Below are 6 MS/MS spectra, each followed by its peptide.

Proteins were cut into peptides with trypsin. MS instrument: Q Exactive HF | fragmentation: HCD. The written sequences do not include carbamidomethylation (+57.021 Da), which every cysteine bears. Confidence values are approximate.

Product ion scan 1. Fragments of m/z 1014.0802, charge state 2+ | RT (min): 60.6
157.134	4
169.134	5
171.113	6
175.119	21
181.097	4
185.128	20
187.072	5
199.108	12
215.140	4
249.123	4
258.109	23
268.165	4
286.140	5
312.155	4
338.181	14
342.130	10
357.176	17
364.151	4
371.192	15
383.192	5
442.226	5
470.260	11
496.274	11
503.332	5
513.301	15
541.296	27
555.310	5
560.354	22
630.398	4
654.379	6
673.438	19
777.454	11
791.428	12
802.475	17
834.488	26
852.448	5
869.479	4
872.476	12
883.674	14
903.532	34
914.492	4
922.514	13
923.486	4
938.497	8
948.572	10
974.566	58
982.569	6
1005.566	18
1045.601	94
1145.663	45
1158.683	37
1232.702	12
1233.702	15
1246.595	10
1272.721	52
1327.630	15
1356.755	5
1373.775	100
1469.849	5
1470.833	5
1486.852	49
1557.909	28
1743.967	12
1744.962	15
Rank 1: LAVGEALTNLAATEIGSLKR (firm)
Share of listed intensity explained: 72% | Precursor neutral mass: 2026.146 Da
Marked peaks:
157.134	4	a2
169.134	5	n/a
171.113	6	int. AV
175.119	21	y1
181.097	4	n/a
185.128	20	b2
187.072	5	int. GE
199.108	12	n/a
215.140	4	int. LT
249.123	4	n/a
258.109	23	int. GEA
268.165	4	n/a
286.140	5	int. VGE
312.155	4	n/a
338.181	14	n/a
342.130	10	n/a
357.176	17	int. AVGE
364.151	4	n/a
371.192	15	int. GEAL
383.192	5	n/a
442.226	5	n/a
470.260	11	b5
496.274	11	n/a
503.332	5	y4
513.301	15	a6
541.296	27	b6
555.310	5	n/a
560.354	22	y5
630.398	4	n/a
654.379	6	b7
673.438	19	y6
777.454	11	n/a
791.428	12	n/a
802.475	17	y7
834.488	26	n/a
852.448	5	b9-NH3
869.479	4	b9
872.476	12	y17(2+)
883.674	14	n/a
903.532	34	y8
914.492	4	n/a
922.514	13	n/a
923.486	4	n/a
938.497	8	n/a
948.572	10	n/a
974.566	58	y9
982.569	6	b10
1005.566	18	precursor-NH3(2+)
1045.601	94	y10
1145.663	45	n/a
1158.683	37	y11
1232.702	12	n/a
1233.702	15	n/a
1246.595	10	n/a
1272.721	52	y12
1327.630	15	n/a
1356.755	5	y13-NH3
1373.775	100	y13
1469.849	5	y14-NH3
1470.833	5	n/a
1486.852	49	y14
1557.909	28	y15
1743.967	12	y17
1744.962	15	y17 isotope

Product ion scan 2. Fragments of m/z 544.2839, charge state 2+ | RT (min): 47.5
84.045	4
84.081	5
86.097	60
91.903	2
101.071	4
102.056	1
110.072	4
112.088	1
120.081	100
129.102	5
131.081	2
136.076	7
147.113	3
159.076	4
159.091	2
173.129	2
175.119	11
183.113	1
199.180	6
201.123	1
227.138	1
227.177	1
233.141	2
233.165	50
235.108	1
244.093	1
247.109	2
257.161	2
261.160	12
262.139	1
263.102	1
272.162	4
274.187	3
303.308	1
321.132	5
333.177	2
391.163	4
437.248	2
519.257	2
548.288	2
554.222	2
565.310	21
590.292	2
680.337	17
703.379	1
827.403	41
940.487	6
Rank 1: FLFDQYVR (firm)
Share of listed intensity explained: 85% | Precursor neutral mass: 1086.553 Da
Marked peaks:
84.045	4	imm Q-NH3
84.081	5	n/a
86.097	60	imm L/I
91.903	2	n/a
101.071	4	imm Q
102.056	1	n/a
110.072	4	n/a
112.088	1	imm R-NH3
120.081	100	imm F
129.102	5	n/a
131.081	2	n/a
136.076	7	imm Y
147.113	3	n/a
159.076	4	n/a
159.091	2	n/a
173.129	2	n/a
175.119	11	y1
183.113	1	n/a
199.180	6	n/a
201.123	1	n/a
227.138	1	n/a
227.177	1	n/a
233.141	2	n/a
233.165	50	a2
235.108	1	int. FD-CO
244.093	1	int. DQ
247.109	2	n/a
257.161	2	y2-NH3
261.160	12	b2
262.139	1	n/a
263.102	1	int. FD
272.162	4	n/a
274.187	3	y2
303.308	1	n/a
321.132	5	n/a
333.177	2	n/a
391.163	4	int. FDQ
437.248	2	y3
519.257	2	n/a
548.288	2	y4-NH3
554.222	2	int. FDQY
565.310	21	y4
590.292	2	n/a
680.337	17	y5
703.379	1	n/a
827.403	41	y6
940.487	6	y7

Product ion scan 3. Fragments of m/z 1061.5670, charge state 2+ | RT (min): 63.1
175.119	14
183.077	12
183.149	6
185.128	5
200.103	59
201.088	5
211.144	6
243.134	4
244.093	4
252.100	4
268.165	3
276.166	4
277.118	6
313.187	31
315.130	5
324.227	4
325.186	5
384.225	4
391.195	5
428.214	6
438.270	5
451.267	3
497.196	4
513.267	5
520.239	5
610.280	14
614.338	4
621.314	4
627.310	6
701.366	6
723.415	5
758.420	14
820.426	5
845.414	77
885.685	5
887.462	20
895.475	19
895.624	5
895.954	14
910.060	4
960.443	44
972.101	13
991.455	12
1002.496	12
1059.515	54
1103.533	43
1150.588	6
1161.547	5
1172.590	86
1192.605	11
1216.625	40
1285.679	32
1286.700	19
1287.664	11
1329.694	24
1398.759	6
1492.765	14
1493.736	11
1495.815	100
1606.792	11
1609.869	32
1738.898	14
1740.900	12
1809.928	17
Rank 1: AQIAENPLILVDGSSYLYR (firm)
Share of listed intensity explained: 65% | Precursor neutral mass: 2121.119 Da
Marked peaks:
175.119	14	y1
183.077	12	b2-NH3
183.149	6	int. PL-CO
185.128	5	int. IA
200.103	59	b2
201.088	5	int. AE
211.144	6	int. PL
243.134	4	n/a
244.093	4	int. EN
252.100	4	n/a
268.165	3	n/a
276.166	4	n/a
277.118	6	n/a
313.187	31	b3
315.130	5	int. AEN
324.227	4	int. PLI
325.186	5	int. NPL
384.225	4	b4
391.195	5	n/a
428.214	6	int. IAEN
438.270	5	int. NPLI
451.267	3	y3
497.196	4	n/a
513.267	5	b5
520.239	5	n/a
610.280	14	b6-NH3
614.338	4	n/a
621.314	4	n/a
627.310	6	b6
701.366	6	y5
723.415	5	n/a
758.420	14	n/a
820.426	5	b8-NH3
845.414	77	y7
885.685	5	n/a
887.462	20	n/a
895.475	19	n/a
895.624	5	n/a
895.954	14	n/a
910.060	4	n/a
960.443	44	y8
972.101	13	n/a
991.455	12	n/a
1002.496	12	n/a
1059.515	54	y9
1103.533	43	n/a
1150.588	6	n/a
1161.547	5	n/a
1172.590	86	y10
1192.605	11	n/a
1216.625	40	n/a
1285.679	32	y11
1286.700	19	n/a
1287.664	11	n/a
1329.694	24	n/a
1398.759	6	y12
1492.765	14	n/a
1493.736	11	n/a
1495.815	100	y13
1606.792	11	n/a
1609.869	32	y14
1738.898	14	y15
1740.900	12	n/a
1809.928	17	y16

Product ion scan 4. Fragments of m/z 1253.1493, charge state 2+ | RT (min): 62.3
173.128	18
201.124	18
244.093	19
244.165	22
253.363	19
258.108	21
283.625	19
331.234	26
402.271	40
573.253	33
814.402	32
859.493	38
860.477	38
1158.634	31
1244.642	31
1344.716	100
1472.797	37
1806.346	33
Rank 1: SLDQEFAELKADDAISEQLAALK (good)
Share of listed intensity explained: 72% | Precursor neutral mass: 2504.284 Da
Marked peaks:
173.128	18	a2
201.124	18	b2
244.093	19	int. DQ
244.165	22	n/a
253.363	19	n/a
258.108	21	int. QE
283.625	19	n/a
331.234	26	y3
402.271	40	y4
573.253	33	b5
814.402	32	n/a
859.493	38	y8
860.477	38	n/a
1158.634	31	y11
1244.642	31	precursor-NH3(2+)
1344.716	100	y13
1472.797	37	y14
1806.346	33	n/a

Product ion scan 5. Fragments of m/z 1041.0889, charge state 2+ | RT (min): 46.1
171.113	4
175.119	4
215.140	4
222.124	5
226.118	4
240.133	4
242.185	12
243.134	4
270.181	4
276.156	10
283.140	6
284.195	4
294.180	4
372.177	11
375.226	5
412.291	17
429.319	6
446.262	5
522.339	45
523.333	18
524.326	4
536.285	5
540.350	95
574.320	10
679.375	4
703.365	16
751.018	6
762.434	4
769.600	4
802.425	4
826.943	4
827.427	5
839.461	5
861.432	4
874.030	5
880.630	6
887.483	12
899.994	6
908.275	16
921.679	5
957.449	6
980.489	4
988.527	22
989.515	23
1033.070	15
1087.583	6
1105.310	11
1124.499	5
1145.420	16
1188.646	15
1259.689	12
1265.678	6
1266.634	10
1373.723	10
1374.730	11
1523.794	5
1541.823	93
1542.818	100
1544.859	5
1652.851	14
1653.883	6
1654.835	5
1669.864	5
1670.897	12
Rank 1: LGLKQPANATVATIEQAVEK (firm)
Share of listed intensity explained: 69% | Precursor neutral mass: 2080.163 Da
Marked peaks:
171.113	4	b2
175.119	4	n/a
215.140	4	int. TI
222.124	5	n/a
226.118	4	int. QP
240.133	4	n/a
242.185	12	int. LK
243.134	4	int. IE
270.181	4	n/a
276.156	10	y2
283.140	6	int. PAN
284.195	4	b3
294.180	4	n/a
372.177	11	n/a
375.226	5	y3
412.291	17	b4
429.319	6	n/a
446.262	5	y4
522.339	45	b5-H2O
523.333	18	b5-NH3
524.326	4	n/a
536.285	5	n/a
540.350	95	b5
574.320	10	y5
679.375	4	n/a
703.365	16	y6
751.018	6	n/a
762.434	4	n/a
769.600	4	n/a
802.425	4	n/a
826.943	4	y16-NH3(2+)
827.427	5	n/a
839.461	5	n/a
861.432	4	n/a
874.030	5	n/a
880.630	6	n/a
887.483	12	n/a
899.994	6	n/a
908.275	16	n/a
921.679	5	n/a
957.449	6	n/a
980.489	4	n/a
988.527	22	y9
989.515	23	n/a
1033.070	15	n/a
1087.583	6	y10
1105.310	11	n/a
1124.499	5	n/a
1145.420	16	n/a
1188.646	15	y11
1259.689	12	y12
1265.678	6	n/a
1266.634	10	n/a
1373.723	10	y13
1374.730	11	y13 isotope
1523.794	5	y15-H2O
1541.823	93	y15
1542.818	100	y15 isotope
1544.859	5	n/a
1652.851	14	y16-NH3
1653.883	6	n/a
1654.835	5	n/a
1669.864	5	y16
1670.897	12	n/a

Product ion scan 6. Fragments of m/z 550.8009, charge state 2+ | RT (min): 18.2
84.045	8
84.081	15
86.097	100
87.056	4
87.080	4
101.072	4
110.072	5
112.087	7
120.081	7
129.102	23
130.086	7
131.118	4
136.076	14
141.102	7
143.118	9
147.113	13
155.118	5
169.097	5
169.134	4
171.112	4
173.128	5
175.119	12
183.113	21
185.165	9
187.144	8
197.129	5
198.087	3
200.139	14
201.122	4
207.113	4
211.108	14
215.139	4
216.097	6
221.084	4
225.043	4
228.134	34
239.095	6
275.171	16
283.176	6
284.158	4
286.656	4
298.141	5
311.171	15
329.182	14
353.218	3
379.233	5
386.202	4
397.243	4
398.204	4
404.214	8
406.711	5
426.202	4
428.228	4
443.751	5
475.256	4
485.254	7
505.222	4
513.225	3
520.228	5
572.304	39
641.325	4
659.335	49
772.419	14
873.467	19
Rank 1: LNTLSPAEGAK (firm)
Share of listed intensity explained: 72% | Precursor neutral mass: 1099.587 Da
Marked peaks:
84.045	8	imm E-H2O
84.081	15	imm K-NH3
86.097	100	imm L/I
87.056	4	imm N
87.080	4	n/a
101.072	4	n/a
110.072	5	n/a
112.087	7	n/a
120.081	7	n/a
129.102	23	y1-H2O
130.086	7	y1-NH3
131.118	4	n/a
136.076	14	n/a
141.102	7	int. PA-CO
143.118	9	n/a
147.113	13	y1
155.118	5	n/a
169.097	5	int. PA
169.134	4	n/a
171.112	4	n/a
173.128	5	n/a
175.119	12	n/a
183.113	21	n/a
185.165	9	n/a
187.144	8	int. TL-CO
197.129	5	int. TL-H2O
198.087	3	int. NT-H2O
200.139	14	a2
201.122	4	y2-NH3
207.113	4	n/a
211.108	14	b2-NH3
215.139	4	int. TL
216.097	6	int. NT
221.084	4	n/a
225.043	4	n/a
228.134	34	b2
239.095	6	n/a
275.171	16	y3
283.176	6	n/a
284.158	4	n/a
286.656	4	y6(2+)
298.141	5	int. PAE
311.171	15	b3-H2O
329.182	14	b3
353.218	3	n/a
379.233	5	n/a
386.202	4	y4-H2O
397.243	4	n/a
398.204	4	n/a
404.214	8	y4
406.711	5	n/a
426.202	4	n/a
428.228	4	y9-H2O(2+)
443.751	5	n/a
475.256	4	n/a
485.254	7	y10-H2O(2+)
505.222	4	n/a
513.225	3	n/a
520.228	5	n/a
572.304	39	y6
641.325	4	y7-H2O
659.335	49	y7
772.419	14	y8
873.467	19	y9